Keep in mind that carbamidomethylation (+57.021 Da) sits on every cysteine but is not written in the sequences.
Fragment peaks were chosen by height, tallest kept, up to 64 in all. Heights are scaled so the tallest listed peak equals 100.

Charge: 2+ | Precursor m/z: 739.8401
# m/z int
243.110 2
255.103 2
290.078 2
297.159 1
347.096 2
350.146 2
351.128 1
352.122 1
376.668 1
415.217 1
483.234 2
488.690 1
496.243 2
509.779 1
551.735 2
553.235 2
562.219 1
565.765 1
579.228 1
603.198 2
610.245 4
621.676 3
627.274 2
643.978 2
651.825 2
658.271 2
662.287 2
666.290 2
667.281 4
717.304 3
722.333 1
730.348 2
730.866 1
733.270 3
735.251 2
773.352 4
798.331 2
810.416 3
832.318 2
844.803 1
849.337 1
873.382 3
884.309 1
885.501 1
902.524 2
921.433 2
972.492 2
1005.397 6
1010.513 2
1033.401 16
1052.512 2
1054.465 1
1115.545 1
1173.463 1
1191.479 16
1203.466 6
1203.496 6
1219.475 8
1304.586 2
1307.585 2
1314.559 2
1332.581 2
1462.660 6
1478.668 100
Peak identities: 902.524 -> y7, 347.096 -> b3, 733.270 -> b6, 832.318 -> b7, 1033.401 -> b9, 1219.475 -> b10, 610.245 -> b10^2+, 1332.581 -> b11, 885.501 -> y7-17, 1115.545 -> y9-17, 1314.559 -> b11-18, 658.271 -> b11-17^2+, 1191.479 -> a10, 1478.668 -> prec
Ranked matches:
1) GCEDDRVSNWLK [very high]
PTMs: only the fixed ones; Chemical formula: C61H95N19O22S; Theoretical neutral mass: 1477.6620 Da; Share of listed intensity explained: 60%; Source protein: Acrosin-binding protein (Acrbp, Q3V140); Organism: Mus musculus; Neutral mass: 1477.666 Da

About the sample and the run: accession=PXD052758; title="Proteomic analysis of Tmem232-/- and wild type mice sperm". The sample is from Mus musculus. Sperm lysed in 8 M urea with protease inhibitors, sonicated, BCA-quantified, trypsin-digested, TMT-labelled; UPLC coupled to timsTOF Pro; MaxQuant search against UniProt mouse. Experimental condition: material: sperm from caudal epididymis; time: 8 weeks old; multiplexed genotypes: Tmem232 knockout and wild type. Protein cleavage by trypsin. Spectra were acquired on timsTOF Pro. Peaks come from MaxQuant's processed lists, in which most multiply charged fragments are given as 1+.